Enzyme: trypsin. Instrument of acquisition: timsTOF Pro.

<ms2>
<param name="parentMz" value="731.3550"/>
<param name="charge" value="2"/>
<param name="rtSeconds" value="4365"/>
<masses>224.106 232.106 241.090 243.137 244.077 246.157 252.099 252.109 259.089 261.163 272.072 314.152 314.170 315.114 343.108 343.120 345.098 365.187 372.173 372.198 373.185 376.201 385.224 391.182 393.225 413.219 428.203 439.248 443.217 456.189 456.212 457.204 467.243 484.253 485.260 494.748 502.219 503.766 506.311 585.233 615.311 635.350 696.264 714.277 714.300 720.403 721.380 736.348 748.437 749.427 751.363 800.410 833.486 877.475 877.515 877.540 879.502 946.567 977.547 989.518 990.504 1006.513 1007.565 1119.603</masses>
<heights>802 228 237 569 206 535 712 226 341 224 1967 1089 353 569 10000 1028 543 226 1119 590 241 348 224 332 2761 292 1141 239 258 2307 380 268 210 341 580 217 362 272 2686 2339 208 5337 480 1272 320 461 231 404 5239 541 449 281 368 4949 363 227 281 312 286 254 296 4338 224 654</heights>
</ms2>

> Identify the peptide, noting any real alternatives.
#1 [Gln->pyro-Glu]-QC[Carbamidomethyl]ALEELEIFAR [0.99]

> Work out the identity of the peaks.
244.077,a2
246.157,y2
272.072,b2
314.170,internal ALE
315.114,a3
343.108,b3
376.201,y3-NH3
393.225,y3
439.248,y7++
443.217,internal ALEE
456.189,b4
485.260,internal LEEL
503.766,y8++
506.311,y4
585.233,b5
635.350,y5
696.264,b6-H2O
714.277,b6
748.437,y6
877.475,y7
1006.513,y8
1119.603,y9

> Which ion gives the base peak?
m/z 343.108 is b3: the first 3 residues (QCA), charge 1+.

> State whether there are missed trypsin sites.
Count: 0.

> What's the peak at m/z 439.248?
At m/z 439.248 the ion is y7++, which denotes the last 7 residues (ELEIFAR), charge 2+.

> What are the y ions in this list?
y2, y3, y4, y5, y6, y7, y8 and y9.